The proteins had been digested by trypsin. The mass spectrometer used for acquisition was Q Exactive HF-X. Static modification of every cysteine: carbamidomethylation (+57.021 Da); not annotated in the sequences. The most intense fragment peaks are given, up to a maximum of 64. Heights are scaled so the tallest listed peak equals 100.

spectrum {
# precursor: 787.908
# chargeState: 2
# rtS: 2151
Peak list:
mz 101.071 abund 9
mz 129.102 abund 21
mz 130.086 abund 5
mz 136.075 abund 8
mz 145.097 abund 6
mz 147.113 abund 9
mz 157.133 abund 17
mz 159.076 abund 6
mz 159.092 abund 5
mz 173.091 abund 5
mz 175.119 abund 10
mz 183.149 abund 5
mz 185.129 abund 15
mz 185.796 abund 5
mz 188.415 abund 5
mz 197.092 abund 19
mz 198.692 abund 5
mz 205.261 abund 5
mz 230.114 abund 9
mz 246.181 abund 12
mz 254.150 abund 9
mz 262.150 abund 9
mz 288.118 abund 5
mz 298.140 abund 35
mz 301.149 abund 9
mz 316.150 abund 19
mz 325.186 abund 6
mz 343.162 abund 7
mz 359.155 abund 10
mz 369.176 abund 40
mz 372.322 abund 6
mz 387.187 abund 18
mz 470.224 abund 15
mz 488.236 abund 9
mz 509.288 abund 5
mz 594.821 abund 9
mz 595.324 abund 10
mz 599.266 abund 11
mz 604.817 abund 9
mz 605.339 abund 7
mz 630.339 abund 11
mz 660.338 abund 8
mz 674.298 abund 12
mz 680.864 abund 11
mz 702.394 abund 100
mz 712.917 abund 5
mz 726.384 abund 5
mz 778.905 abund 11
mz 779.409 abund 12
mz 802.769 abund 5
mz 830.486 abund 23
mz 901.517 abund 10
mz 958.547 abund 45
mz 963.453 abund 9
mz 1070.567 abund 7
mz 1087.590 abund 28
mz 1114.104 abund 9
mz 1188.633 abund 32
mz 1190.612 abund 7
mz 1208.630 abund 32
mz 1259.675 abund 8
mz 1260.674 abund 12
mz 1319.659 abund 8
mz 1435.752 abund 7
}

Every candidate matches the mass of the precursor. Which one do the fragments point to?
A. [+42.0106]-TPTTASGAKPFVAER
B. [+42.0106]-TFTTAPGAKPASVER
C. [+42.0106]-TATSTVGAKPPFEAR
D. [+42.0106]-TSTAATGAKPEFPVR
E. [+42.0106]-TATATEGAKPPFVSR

[+42.0106]-TATATEGAKPPFVSR, listed as E.

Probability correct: 90%
Explained peaks: 702.394 y6, 958.547 y9, 369.176 b4-H2O, 298.140 b3-H2O, 1188.633 y11, 1087.590 y10, 830.486 y7, 316.150 b3, 197.092 b2-H2O, 387.187 b4, 470.224 b5-H2O, 674.298 b7, 779.409 precursor-H2O++ isotope, 630.339 y12++, 599.266 b6-H2O, 680.864 y13++, 778.905 precursor-H2O++, 595.324 y11++ isotope, 359.155 int ATEG, 175.119 y1, 901.517 y8, 488.236 b5, 594.821 y11++, 262.150 y2, 1259.675 y12, 1070.567 y10-NH3, 605.339 y5, 145.097 int AT-CO, 173.091 int AT, 288.118 int TEG